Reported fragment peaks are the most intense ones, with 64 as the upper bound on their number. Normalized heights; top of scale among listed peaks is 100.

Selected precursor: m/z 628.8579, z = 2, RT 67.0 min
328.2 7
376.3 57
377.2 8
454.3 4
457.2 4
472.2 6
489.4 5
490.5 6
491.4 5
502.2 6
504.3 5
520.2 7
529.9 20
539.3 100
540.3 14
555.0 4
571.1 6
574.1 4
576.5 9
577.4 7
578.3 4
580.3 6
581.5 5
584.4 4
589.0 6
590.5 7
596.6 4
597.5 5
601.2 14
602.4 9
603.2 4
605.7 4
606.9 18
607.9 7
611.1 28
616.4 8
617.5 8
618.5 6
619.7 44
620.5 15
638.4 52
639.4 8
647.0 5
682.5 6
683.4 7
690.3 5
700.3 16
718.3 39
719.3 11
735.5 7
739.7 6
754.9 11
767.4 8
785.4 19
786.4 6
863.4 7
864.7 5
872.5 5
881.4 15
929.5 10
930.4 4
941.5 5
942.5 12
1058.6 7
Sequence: VVEGSFVYK(tmt)
How sure: 99%
Lower-ranked matches: none
Modifications: a TMT 6/10/11-plex tag on K9 | Elemental formula: C57[13C]4H94N11[15N]O16 | Calculated monoisotopic mass: 1255.7015 Da | Precursor error: -0.2 ppm | Share of listed intensity explained: 63% | Bonds covered: 7 of 8 | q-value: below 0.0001 | Measured neutral mass: 1255.701 Da | Residues whose order the peaks leave open: none
Annotated peaks: 539.3 (y2) | 376.3 (y1) | 638.4 (y3) | 619.7 (p-H2O²⁺) | 718.3 (b7) | 529.9 (y7²⁺) | 785.4 (y4) | 700.3 (b7-H2O) | 881.4 (b8) | 540.3 (y2 13C) | 601.2 (b6-H2O) | 719.3 (b7 13C) | 929.5 (y6) | 639.4 (y3 13C) | 377.2 (y1 13C) | 1058.6 (y7) | 863.4 (b8-H2O) | 328.2 (b3) | 786.4 (y4 13C) | 472.2 (b5) | 872.5 (y5) | 690.3 (a7) | 930.4 (y6 13C) | 454.3 (b5-H2O)

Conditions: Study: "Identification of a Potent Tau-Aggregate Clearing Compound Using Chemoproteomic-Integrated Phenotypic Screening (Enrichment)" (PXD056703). Sample species: Homo sapiens. Experimental condition: strain: SH-SY5Y; material: cell lysate; extract: streptavidin enrichment of probe-labelled proteins. Enzyme used for proteolysis: trypsin. Instrument: Orbitrap Fusion Lumos; fragmentation: CID. Fragment m/z values are accurate only to about 0.5.